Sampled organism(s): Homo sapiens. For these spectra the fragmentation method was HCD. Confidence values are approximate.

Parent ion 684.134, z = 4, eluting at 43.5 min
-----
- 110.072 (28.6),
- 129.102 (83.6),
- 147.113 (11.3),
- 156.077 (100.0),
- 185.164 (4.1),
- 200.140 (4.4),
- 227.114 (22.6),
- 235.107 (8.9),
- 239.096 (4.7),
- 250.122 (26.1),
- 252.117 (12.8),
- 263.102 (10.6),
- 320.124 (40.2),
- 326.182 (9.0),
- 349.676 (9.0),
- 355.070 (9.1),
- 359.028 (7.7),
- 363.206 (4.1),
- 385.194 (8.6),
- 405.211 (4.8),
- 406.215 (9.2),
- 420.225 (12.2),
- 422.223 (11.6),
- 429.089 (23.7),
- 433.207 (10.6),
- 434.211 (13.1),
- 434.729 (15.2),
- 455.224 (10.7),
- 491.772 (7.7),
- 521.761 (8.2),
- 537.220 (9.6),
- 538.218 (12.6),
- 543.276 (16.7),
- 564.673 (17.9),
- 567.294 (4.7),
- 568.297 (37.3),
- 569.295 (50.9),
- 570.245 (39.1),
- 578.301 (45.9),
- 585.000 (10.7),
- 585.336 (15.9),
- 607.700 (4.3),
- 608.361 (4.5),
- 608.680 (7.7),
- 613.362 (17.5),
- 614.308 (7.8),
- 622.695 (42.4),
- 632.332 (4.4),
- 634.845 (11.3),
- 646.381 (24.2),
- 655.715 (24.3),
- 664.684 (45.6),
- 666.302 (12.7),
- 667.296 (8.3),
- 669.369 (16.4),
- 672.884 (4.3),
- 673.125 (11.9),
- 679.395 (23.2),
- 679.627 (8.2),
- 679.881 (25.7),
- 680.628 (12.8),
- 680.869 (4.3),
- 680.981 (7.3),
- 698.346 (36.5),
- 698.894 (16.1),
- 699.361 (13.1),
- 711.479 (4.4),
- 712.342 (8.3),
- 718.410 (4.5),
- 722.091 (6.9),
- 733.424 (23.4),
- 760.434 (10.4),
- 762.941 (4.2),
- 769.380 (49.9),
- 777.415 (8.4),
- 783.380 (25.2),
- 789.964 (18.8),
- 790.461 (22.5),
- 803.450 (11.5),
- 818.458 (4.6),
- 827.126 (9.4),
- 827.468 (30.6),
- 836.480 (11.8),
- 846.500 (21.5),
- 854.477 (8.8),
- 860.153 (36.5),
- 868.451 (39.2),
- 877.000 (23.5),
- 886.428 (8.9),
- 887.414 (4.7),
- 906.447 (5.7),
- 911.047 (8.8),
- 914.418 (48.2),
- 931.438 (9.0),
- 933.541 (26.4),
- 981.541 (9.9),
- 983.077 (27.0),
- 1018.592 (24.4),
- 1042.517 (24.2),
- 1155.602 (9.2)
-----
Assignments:
  156.08 y1
  227.11 y2
  326.18 y3
  455.22 y4
  570.25 y5
  698.35 y6
  349.68 y6^2
  769.38 y7
  385.19 y7^2
  868.45 y8
  434.73 y8^2
  981.54 y9
  669.37 y12^2
  733.42 y13^2
  789.96 y14^2
  846.50 y15^2
  564.67 y15^3
  854.48 y22^3
  712.34 b6
  783.38 b7
  914.42 b8
  1042.52 b9
  521.76 b9^2
  1155.60 b10
  578.30 b10^2
  634.85 b11^2
  698.89 b12^2
  762.94 b13^2
  827.47 b14^2
  877.00 b15^2
  585.00 b15^3
  933.54 b16^2
  622.70 b16^3
  983.08 b17^2
  655.72 b17^3
  1018.59 b18^2
  679.40 b18^3
  722.09 b19^3
  760.43 b20^3
  803.45 b21^3
  836.48 b22^3
  860.15 b23^3
  569.30 b10-H2O^2
  818.46 b14-H2O^2
  886.43 a8
  679.63 parent-H2O^4
  679.88 parent-NH3^4
  200.14 AK internal
  235.11 YA internal
  110.07 immonium H
  585.34 b15^3 M+1
  790.46 y14^2 M+1
Rank 1: ATGRYYAMKILKKEVIVAKDEVAH
Estimated confidence: high, 99%
Close rivals: none
Modifications: none
Calculated mass: 2732.5047 Da
From protein: RAC-alpha serine/threonine-protein kinase (AKT1, P31749)
Precursor neutral mass: 2732.507 Da
Residues whose order the peaks leave open: A1-T2, G3-Y6